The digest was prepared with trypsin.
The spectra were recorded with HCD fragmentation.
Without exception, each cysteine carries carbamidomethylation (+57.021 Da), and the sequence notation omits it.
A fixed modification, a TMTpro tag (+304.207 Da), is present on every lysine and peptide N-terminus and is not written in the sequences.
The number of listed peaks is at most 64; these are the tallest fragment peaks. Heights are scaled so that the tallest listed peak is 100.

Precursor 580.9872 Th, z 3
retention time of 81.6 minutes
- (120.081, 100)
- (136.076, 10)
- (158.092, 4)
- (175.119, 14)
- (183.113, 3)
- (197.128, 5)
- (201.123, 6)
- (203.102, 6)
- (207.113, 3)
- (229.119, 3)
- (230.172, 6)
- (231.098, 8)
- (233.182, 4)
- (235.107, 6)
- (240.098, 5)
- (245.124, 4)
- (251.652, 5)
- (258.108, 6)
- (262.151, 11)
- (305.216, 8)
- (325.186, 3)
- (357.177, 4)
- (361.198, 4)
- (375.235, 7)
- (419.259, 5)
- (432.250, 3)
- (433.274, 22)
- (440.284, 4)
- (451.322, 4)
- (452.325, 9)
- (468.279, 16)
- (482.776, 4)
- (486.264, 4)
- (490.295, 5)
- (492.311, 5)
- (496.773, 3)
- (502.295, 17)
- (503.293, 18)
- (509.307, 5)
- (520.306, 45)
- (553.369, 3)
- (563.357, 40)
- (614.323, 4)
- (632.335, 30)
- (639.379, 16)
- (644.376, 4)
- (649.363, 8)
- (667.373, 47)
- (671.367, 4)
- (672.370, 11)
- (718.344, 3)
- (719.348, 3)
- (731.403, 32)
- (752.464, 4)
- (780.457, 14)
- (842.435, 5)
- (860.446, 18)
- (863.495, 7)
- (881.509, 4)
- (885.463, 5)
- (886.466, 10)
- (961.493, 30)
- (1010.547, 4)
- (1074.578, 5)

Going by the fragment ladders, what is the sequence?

The precursor ion (m/z 580.9872, charge 3+) has a neutral mass of 1739.940 Da.

y series from the C-terminal end, starting value H2O + H+ (19.018):
y1 175.119: +156.101 = R
y2 262.151: +87.032 = S
y3 375.235: +113.084 = L/I
y4 503.293: +128.058 = Q
y5 632.335: +129.042 = E
y6 731.403: +99.068 = V
y7 860.446: +129.043 = E
y8 961.493: +101.047 = T
y9 1074.578: +113.085 = L/I
Delta (MH+ - last y): 666.37 = residues left unassigned

Beginning at a proton (1.007), read the b ions from the N-terminus:
b1 433.274: +432.267 = Q with the terminal +304.21
b2 520.306: +87.032 = S
b3 667.373: +147.067 = F
b4 780.457: +113.084 = L/I
b5 881.509: +101.052 = T
b6 1010.547: +129.038 = E

Assigned peptide QSFLTEVEQLSR, theoretical mass 1739.938 Da. Caveat: nothing in these steps tells L from I.

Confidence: very high
Assigned peaks: {"Imm-F": 120.081, "y1-NH3": 158.092, "y1": 175.119, "internal-LS-H2O": 183.113, "internal-LS": 201.123, "internal-TE-CO": 203.102, "internal-SF-CO": 207.113, "internal-EV": 229.119, "internal-TE": 231.098, "internal-SF": 235.107, "internal-EQ-H2O": 240.098, "y2-NH3": 245.124, "internal-EQ": 258.108, "y2": 262.151, "whole tag": 305.216, "internal-VEQ": 357.177, "y3": 375.235, "b1": 433.274, "y4-NH3": 486.264, "a2": 492.311, "b2-H2O": 502.295, "y4": 503.293, "b2": 520.306, "y5-H2O": 614.323, "y5": 632.335, "a3": 639.379, "b3-H2O": 649.363, "b3": 667.373, "y6": 731.403, "a4": 752.464, "b4": 780.457, "y7-H2O": 842.435, "y7": 860.446, "b5-H2O": 863.495, "b5": 881.509, "y8": 961.493, "b6": 1010.547, "y9": 1074.578}